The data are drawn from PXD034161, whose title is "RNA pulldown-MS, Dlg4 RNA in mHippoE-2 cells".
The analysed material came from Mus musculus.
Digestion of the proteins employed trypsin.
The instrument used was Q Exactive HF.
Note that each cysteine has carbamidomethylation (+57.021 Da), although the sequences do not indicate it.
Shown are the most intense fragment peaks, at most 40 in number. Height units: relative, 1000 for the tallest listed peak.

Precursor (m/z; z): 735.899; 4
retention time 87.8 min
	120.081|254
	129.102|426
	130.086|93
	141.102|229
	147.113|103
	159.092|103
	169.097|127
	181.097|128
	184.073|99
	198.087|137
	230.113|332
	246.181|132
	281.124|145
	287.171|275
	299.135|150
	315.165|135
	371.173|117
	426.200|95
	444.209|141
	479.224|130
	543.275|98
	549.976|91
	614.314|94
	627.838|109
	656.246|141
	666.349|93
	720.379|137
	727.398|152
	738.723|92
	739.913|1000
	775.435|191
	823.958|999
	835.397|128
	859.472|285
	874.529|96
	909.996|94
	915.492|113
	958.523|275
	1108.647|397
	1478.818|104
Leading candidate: ASGVEVALPSNPTAPAPLCPHGPTLLFVK - 0.99
Calculated monoisotopic mass: 2939.5579 Da
Explained intensity: 80%
Cleavages seen: 15 of 28
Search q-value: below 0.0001
From protein: rRNA N(6)-adenosine-methyltransferase ZCCHC4 (Zcchc4, Q8BKW4)
Protein's organism: Mus musculus
Measured neutral mass: 2939.567 Da
Peaks accounted for: 120.081 [immonium F], 129.102 [y1-H2O], 130.086 [y1-NH3], 141.102 [int AP-CO], 147.113 [y1], 169.097 [int AP], 198.087 [b3-H2O], 246.181 [y2], 281.124 [int PSN-H2O], 287.171 [a4], 299.135 [int PSN], 315.165 [b4], 371.173 [int PLC], 426.200 [b5-H2O], 444.209 [b5], 543.275 [b6], 614.314 [b7], 727.398 [b8], 738.723 [y21^3+], 739.913 [y13^2+], 775.435 [y14^2+], 823.958 [y15^2+], 859.472 [y16^2+], 874.529 [y8], 909.996 [y17^2+], 958.523 [y18^2+], 1108.647 [y10], 1478.818 [y13]